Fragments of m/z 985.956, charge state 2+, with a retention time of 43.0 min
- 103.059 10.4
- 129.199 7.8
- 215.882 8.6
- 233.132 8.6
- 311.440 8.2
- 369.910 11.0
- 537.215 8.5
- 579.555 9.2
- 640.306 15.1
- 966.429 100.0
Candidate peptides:
1. FNQM[Oxidation]LNQIPNDYQSSR (tentative)
Precursor neutral mass: 1969.897 Da
Annotated peaks: [(640.306, "y5+"), (966.429, "y8+"), (537.215, "b4+")]

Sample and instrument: Sampled organism(s): Homo sapiens. Digestion of the proteins employed trypsin. Measured on Q Exactive HF.